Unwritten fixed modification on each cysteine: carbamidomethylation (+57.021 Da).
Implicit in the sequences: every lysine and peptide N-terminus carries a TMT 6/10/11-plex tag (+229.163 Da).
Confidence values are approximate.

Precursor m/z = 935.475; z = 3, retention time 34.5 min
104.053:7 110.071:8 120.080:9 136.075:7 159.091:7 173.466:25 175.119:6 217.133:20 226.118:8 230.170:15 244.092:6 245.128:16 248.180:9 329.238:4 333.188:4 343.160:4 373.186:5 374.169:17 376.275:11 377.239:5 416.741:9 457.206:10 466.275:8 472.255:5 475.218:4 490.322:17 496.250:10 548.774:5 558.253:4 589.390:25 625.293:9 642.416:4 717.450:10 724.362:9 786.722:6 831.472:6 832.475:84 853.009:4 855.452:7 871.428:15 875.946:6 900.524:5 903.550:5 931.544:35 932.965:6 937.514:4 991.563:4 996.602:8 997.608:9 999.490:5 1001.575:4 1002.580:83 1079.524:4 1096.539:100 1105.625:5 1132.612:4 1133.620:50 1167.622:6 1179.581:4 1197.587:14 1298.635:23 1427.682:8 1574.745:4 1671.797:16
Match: FIVQDVAMPFETTPQFVEYTGR
Assignment confidence: 0.99
Modifications: only the fixed ones | Elemental formula: C127[13C]4H195N28[15N]O37S | Theoretical neutral mass: 2803.4094 Da | Backbone bonds with an ion: 20 of 21 | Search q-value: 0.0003 | Observed mass: 2803.403 Da | Order not shown by the fragments: T20-G21
Fragment annotation:
175.119 y1 +R
333.188 y3 +TG
496.250 y4 +Y
625.293 y5 +E
724.362 y6 +V
871.428 y7 +F
999.490 y8 +Q
1096.539 y9 +P
548.774 y9^2+
1197.587 y10 +T
1298.635 y11 +T
1427.682 y12 +E
1574.745 y13 +F
1671.797 y14 +P
377.239 b1 +F
490.322 b2 +I
589.390 b3 +V
717.450 b4 +Q
832.475 b5 +D
931.544 b6 +V
1002.580 b7 +A
1133.620 b8 +M
1179.581 y10-H2O
903.550 a6
1105.625 a8
217.133 internal-PF-CO
226.118 internal-PQ
244.092 internal-QD
245.128 internal-PF
343.160 internal-VQD
373.186 internal-PQF
374.169 internal-PFE
472.255 internal-PQFV
475.218 internal-PFET
104.053 M immonium
120.080 F immonium
136.075 Y immonium
230.170 tag ion

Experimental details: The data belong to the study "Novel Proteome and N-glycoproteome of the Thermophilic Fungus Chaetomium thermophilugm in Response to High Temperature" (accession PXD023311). The material is from Thermochaetoides thermophila. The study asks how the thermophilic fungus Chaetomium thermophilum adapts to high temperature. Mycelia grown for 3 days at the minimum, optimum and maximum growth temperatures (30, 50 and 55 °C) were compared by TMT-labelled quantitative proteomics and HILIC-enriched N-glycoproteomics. Conditions of this sample: strain: CGMCC 3.17990; material: mycelium; medium: CCM medium; time: 3 days growth; temperature: 30, 50 and 55 °C mixed in one TMT set; fraction: 8. Cleaved with trypsin. Tandem mass spectra were obtained on Q Exactive Plus by means of HCD fragmentation.